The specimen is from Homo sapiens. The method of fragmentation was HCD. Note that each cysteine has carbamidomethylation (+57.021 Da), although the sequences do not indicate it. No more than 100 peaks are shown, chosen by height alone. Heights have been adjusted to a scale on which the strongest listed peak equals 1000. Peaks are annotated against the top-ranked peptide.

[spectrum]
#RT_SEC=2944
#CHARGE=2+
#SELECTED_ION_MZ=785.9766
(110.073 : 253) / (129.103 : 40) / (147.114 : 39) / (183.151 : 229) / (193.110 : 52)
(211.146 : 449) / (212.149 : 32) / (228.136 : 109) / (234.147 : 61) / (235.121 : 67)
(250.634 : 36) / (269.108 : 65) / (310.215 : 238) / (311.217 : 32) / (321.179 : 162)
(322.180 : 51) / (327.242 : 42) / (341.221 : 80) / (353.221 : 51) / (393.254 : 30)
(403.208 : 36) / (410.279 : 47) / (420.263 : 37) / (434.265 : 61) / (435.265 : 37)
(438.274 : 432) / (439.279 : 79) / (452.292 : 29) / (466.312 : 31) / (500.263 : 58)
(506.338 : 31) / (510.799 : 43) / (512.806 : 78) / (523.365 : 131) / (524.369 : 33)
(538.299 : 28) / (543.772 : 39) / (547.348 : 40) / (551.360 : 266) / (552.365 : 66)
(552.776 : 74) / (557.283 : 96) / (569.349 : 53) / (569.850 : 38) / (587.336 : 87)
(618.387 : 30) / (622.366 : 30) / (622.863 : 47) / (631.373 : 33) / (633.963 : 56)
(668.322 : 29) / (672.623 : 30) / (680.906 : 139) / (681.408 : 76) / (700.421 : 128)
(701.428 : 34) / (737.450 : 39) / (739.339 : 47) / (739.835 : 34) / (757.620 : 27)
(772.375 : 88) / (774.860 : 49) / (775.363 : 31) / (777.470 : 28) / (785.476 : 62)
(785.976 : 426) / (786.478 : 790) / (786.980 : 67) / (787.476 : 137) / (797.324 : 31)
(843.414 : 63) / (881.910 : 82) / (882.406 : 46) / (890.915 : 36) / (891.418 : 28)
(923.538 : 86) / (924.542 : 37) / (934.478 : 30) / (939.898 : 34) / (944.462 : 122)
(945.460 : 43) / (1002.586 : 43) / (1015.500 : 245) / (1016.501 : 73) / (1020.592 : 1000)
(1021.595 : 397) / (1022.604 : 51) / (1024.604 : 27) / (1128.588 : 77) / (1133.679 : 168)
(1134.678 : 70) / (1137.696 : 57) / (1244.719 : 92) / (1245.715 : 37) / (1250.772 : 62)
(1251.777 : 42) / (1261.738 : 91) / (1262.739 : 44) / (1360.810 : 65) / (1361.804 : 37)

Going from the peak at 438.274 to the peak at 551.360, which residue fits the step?
The step is 113.086; leucine or isoleucine (L/I) has residue mass 113.084 and matches it.

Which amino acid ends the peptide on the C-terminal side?
It is lysine (K).

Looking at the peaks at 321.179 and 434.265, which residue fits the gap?
Here the gap is 113.086, a match for leucine or isoleucine (L/I) with its residue mass of 113.084.

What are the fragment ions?
y_1 147.114; y_2 234.147; y_3 321.179; y_4 434.265; y_5 547.348; y_6 618.387; y_9 923.538; y_10 1020.592; y_10++ 510.799; y_11 1133.679; y_12 1261.738; y_12++ 631.373; y_13 1360.810; y_13++ 680.906; y_14++ 737.450; b_2 211.146; b_3 310.215; b_4 438.274; b_5 551.360; b_10 1024.604; b_10++ 512.806; b_11 1137.696; b_11++ 569.349; b_12 1250.772; y_1-H2O 129.103; y_10-H2O 1002.586; y_12-NH3 1244.719; y_12-H2O++ 622.366; y_12-NH3++ 622.863; b_4-H2O 420.263; a_2 183.151; a_4 410.279; a_5 523.365; precursor-NH3++ 777.470; precursor++ 785.976; internal-VQ 228.136; internal-PH 235.121; internal-LVQ 341.221; internal-PAAL 353.221; internal-PHPAAL 587.336; H immonium 110.073; b_2 iso1 212.149; b_3 iso1 311.217; y_3 iso1 322.180; y_4 iso1 435.265; b_4 iso1 439.279; a_5 iso1 524.369; b_5 iso1 552.365; b_11++ iso1 569.850; y_13++ iso1 681.408; precursor++ iso1 786.478; precursor++ iso2 786.980; y_9 iso1 924.542; y_10 iso1 1021.595; y_10 iso2 1022.604; y_11 iso1 1134.678; y_12-NH3 iso1 1245.715; b_12 iso1 1251.777; y_12 iso1 1262.739; y_13 iso1 1361.804

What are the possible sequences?
1) PLVQLPHPAALISSK (99%)

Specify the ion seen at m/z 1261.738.
The identity of the m/z 1261.738 peak is y_12: the last 12 residues (QLPHPAALISSK), charge 1+.

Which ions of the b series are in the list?
b2, b3, b4, b5, b10, b11 and b12.

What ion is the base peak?
You are looking at y_10 at m/z 1020.592, which corresponds to the last 10 residues (PHPAALISSK), charge 1+.